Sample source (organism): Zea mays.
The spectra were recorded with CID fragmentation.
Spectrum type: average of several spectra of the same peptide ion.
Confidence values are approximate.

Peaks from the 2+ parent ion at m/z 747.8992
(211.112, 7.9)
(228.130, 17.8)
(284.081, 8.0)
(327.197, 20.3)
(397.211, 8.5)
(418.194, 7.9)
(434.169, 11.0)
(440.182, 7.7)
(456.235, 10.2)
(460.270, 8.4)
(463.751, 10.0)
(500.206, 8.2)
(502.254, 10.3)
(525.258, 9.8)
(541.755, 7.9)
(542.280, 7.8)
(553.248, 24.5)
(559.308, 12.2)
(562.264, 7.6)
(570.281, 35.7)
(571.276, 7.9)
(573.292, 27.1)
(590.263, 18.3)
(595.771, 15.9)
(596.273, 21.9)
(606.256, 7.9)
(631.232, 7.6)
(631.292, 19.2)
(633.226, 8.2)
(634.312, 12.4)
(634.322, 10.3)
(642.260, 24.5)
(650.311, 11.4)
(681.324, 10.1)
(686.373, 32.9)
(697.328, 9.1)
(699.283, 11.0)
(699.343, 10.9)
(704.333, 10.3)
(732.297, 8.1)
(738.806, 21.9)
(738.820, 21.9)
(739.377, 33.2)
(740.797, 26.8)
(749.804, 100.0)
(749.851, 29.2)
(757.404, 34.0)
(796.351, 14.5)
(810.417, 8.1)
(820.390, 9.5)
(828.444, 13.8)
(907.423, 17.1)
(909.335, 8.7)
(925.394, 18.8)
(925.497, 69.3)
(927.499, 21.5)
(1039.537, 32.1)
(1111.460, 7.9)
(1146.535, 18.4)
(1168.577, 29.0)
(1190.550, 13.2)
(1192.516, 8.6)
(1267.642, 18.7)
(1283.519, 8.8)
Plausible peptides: {"VQVENPAALASNPGK": "near certain"}
PTMs: none
Monoisotopic mass: 1493.7838 Da
Intensity explained: 41%
Cleavages seen: 9 of 14
Order taken from the database: V1-Q2, S11-K15
Fragment annotation:
  228.130 b2
  327.197 b3
  397.211 y4-H2O
  456.235 b4
  502.254 y5
  542.280 a5
  553.248 b5-NH3
  570.281 b5
  571.276 b5 iso1
  573.292 y6
  634.322 y13++
  650.311 b6-NH3
  686.373 y7
  739.377 precursor-NH3++
  757.404 y8
  828.444 y9
  925.497 y10
  1039.537 y11
  1168.577 y12
  1267.642 y13